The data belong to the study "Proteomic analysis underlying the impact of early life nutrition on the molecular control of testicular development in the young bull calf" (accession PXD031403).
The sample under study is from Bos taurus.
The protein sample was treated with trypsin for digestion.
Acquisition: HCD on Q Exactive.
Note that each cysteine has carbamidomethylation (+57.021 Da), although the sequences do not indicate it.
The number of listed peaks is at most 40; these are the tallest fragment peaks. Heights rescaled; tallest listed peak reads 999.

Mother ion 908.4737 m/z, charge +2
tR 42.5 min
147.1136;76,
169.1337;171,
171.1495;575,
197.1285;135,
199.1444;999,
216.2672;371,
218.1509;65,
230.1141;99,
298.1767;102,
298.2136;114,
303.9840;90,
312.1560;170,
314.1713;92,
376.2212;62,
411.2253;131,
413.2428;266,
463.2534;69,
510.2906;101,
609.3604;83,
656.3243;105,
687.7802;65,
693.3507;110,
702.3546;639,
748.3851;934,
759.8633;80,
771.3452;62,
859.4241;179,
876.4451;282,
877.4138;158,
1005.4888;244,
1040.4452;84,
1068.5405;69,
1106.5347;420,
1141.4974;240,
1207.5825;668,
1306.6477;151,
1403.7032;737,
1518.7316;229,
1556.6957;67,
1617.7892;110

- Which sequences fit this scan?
  VVVDPVTTEQPSTSSAAK
Est. probability: 0.99

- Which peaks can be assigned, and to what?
  147.1136 [y1+], 169.1337 [PV-CO internal], 171.1495 [a2+], 197.1285 [PV internal], 199.1444 [b2+], 218.1509 [y2+], 230.1141 [SAA internal], 298.1767 [PVT internal], 298.2136 [b3+], 312.1560 [VDP internal], 314.1713 [VVD internal], 376.2212 [y4+], 411.2253 [VVDP internal], 413.2428 [b4+], 463.2534 [y5+], 510.2906 [b5+], 609.3604 [b6+], 656.3243 [PVTTEQ internal], 693.3507 [y14-H2O++], 702.3546 [y14++], 748.3851 [y8+], 759.8633 [y15++], 859.4241 [y9-NH3+], 876.4451 [y9+], 1005.4888 [y10+], 1106.5347 [y11+], 1207.5825 [y12+], 1306.6477 [y13+], 1403.7032 [y14+], 1518.7316 [y15+], 1617.7892 [y16+]